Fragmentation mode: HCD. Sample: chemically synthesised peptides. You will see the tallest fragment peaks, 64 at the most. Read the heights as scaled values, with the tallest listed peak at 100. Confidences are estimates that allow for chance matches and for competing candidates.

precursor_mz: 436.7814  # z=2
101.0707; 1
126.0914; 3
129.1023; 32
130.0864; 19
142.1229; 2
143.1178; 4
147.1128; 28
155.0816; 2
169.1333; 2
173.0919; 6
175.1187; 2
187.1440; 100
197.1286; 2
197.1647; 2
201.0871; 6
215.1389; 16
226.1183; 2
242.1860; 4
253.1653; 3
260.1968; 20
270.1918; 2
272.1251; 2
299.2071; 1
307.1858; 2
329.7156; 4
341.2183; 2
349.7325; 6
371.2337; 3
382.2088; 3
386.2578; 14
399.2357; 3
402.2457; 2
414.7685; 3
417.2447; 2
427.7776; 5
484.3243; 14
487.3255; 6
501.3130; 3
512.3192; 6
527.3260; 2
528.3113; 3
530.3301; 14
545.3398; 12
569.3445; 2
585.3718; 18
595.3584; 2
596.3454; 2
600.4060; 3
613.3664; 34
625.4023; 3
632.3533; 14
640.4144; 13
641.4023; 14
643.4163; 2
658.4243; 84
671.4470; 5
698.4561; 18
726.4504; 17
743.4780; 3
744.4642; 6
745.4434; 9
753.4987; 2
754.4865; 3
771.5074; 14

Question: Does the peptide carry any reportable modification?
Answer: No, nothing to report.

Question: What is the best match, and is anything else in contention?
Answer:
  TLLRELK: secure, 99%

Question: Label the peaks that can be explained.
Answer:
129.1023 y1-H2O+
130.0864 y1-NH3+
147.1128 y1+
187.1440 a2+
197.1286 b2-H2O+
215.1389 b2+
242.1860 y2-H2O+
260.1968 y2+
270.1918 internal-LR
307.1858 b5++
329.7156 y5++
386.2578 y6++
399.2357 internal-LRE
427.7776 precursor-H2O++
484.3243 b4+
512.3192 internal-LLRE
527.3260 y4-H2O+
528.3113 y4-NH3+
545.3398 y4+
585.3718 a5+
595.3584 b5-H2O+
596.3454 b5-NH3+
613.3664 b5+
640.4144 y5-H2O+
641.4023 y5-NH3+
658.4243 y5+
698.4561 a6+
726.4504 b6+
753.4987 y6-H2O+
754.4865 y6-NH3+
771.5074 y6+

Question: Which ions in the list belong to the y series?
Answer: y1, y2, y4, y5 and y6.

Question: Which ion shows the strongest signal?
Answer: At m/z 187.1440 the ion is a2+, which denotes the first 2 residues (TL), charge 1+, minus CO.

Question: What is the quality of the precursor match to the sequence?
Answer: Against the calculated m/z of 436.7818, the error is -1.0 ppm.

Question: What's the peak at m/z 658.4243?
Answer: Ion y5+ is the peak at m/z 658.4243: the last 5 residues (LRELK), charge 1+.